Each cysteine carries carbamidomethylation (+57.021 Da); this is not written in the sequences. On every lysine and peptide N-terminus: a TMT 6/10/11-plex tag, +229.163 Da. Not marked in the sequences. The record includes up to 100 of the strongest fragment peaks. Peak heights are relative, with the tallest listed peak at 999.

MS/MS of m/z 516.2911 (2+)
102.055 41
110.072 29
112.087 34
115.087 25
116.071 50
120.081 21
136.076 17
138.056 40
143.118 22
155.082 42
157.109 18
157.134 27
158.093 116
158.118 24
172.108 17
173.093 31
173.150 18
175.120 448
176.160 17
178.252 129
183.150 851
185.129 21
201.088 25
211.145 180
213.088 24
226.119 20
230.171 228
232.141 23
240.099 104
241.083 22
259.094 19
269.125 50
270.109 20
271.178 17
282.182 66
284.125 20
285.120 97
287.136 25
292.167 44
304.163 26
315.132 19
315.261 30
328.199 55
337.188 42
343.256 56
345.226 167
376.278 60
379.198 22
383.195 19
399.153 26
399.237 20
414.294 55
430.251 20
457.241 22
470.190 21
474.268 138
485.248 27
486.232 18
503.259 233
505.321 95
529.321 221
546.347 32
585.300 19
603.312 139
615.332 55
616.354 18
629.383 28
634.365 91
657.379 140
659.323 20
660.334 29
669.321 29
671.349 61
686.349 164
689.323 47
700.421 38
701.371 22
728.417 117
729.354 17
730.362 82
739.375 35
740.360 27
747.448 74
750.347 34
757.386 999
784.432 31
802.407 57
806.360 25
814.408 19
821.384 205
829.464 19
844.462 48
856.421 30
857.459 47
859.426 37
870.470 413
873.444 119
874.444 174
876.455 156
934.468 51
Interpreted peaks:
175.120,y1 +R
304.163,y2 +E
503.259,y4 +QA
689.323,y6 +AD
343.256,b1 +L
414.294,b2 +A
529.321,b3 +D
657.379,b4 +Q
728.417,b5 +A
857.459,b6 +E
157.109,y1-H2O
158.093,y1-NH3
287.136,y2-NH3
485.248,y4-H2O
486.232,y4-NH3
315.261,a1
629.383,a4
700.421,a5
829.464,a6
102.055,Imm-E
112.087,Imm-R-NH3
230.171,tag ion
Top candidate: LADQAER
ID confidence: 98%
PTMs: only the fixed ones | Chemical formula: C40[13C]4H75N12[15N]O15 | Calculated monoisotopic mass: 1030.5610 Da | Error: +6.4 ppm | Share of listed intensity explained: 25% | Bond coverage: 6 of 6 | Source protein: DNA 3'-5' helicase (Dhaf_0673, B8FVV2) | Neutral mass: 1030.568 Da | Residues the ladder does not order: none

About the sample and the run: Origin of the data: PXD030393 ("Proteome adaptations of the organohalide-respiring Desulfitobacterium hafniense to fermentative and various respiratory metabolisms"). The sample was prepared from Desulfitobacterium hafniense DCB-2. The sample: strain: DCB-2; material: cells; extract: OFF-Gel peptide fraction; fraction: 02. Digestion protease: trypsin. Instrument: Orbitrap Fusion Lumos (fragmentation by HCD).